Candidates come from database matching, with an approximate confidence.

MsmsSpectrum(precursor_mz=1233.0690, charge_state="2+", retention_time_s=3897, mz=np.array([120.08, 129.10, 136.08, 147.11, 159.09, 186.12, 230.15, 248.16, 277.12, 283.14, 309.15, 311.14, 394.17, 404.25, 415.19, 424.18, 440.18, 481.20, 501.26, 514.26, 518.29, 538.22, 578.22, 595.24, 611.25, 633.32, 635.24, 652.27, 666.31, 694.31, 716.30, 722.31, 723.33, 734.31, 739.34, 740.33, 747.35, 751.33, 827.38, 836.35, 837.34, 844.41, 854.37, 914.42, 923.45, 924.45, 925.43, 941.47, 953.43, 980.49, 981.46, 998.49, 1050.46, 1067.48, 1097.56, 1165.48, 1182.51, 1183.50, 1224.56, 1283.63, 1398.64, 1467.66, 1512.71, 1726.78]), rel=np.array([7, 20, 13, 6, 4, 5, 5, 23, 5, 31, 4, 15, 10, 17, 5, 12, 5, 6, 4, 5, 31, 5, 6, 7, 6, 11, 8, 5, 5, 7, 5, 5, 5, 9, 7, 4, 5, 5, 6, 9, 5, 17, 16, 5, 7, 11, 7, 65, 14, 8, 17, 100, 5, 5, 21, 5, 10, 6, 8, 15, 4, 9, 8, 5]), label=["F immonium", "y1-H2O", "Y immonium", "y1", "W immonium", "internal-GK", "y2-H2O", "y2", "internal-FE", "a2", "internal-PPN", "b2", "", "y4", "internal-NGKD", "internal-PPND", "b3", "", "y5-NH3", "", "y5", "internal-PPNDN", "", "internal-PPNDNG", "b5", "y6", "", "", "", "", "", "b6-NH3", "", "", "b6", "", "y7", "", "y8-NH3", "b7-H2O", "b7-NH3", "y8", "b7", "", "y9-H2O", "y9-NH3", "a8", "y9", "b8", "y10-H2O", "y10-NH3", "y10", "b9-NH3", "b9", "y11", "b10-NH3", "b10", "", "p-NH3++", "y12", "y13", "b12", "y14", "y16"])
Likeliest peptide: YFENGKDVNDWVGPPNDNGVTK, very high
PTMs: none
Theoretical neutral mass: 2464.1295 Da
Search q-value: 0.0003
Source protein: Alpha-amylase 1A (AMY1A, P0DUB6)
Residues: 362-383
Protein's organism: Homo sapiens
Neutral mass: 2464.123 Da
Residues the ladder does not order: Y1-F2, N4-G5, G19-V20

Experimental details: Organisms in this study: Mycobacterium tuberculosis and Homo sapiens. Proteomic survey of sputum and blood plasma from people with active tuberculosis, latent tuberculosis and healthy individuals, aiming to find biomarkers that distinguish infection outcomes. Experimental condition: extract: FASP tryptic digest. The protease used was trypsin. MS2 spectra: HCD, acquired on Q Exactive.